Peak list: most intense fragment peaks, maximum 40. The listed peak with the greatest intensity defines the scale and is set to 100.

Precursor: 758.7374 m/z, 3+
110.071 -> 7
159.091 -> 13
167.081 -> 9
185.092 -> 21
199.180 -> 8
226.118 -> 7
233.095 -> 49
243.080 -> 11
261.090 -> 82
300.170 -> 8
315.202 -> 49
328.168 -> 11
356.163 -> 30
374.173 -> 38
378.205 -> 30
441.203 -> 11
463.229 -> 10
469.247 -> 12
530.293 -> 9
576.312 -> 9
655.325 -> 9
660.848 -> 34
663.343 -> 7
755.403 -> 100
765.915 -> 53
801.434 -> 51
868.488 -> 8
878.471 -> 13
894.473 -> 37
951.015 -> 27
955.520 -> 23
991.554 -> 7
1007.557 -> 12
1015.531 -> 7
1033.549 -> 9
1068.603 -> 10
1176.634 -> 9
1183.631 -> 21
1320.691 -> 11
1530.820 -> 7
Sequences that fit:
#1 EMILWAPIHDISIPQSQPAK - 0.99
Calculated mass: 2273.1878 Da | Precursor error: +1.1 ppm | Cleavages seen: 13 of 19 | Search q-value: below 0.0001 | Precursor neutral mass: 2273.190 Da | Order not fixed by the main ion series: E1-M2, P7-I8, P14-Q15, S16-Q17, P18-K20
Annotation:
| m/z | ion |
|---|---|
| 110.071 | imm(H) |
| 159.091 | imm(W) |
| 226.118 | PQ internal |
| 233.095 | a2+ |
| 243.080 | b2-H2O+ |
| 261.090 | b2+ |
| 300.170 | LW internal |
| 315.202 | y3+ |
| 356.163 | b3-H2O+ |
| 374.173 | b3+ |
| 378.205 | y7++ |
| 463.229 | PIHD internal |
| 469.247 | b4-H2O+ |
| 530.293 | y5+ |
| 576.312 | PIHDI internal |
| 655.325 | b5-H2O+ |
| 660.848 | y12++ |
| 663.343 | PIHDIS internal |
| 755.403 | y7+ |
| 765.915 | y14++ |
| 801.434 | y15++ |
| 868.488 | y8+ |
| 894.473 | y16++ |
| 951.015 | y17++ |
| 955.520 | y9+ |
| 1007.557 | y18++ |
| 1068.603 | y10+ |
| 1183.631 | y11+ |
| 1320.691 | y12+ |
| 1530.820 | y14+ |

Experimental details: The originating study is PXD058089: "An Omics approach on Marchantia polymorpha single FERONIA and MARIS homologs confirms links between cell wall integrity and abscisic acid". Organism: Marchantia polymorpha. Conditions of this sample: run type: fraction series; material: thallus with rhizoids; pooled conditions: Tak-1, Tak-2, Mpfer-1, Mpmri-1; extract: strong cation exchange fractionation; fraction: SCX fraction 8. Enzyme: trypsin. Recorded with HCD fragmentation (instrument: Q Exactive Plus).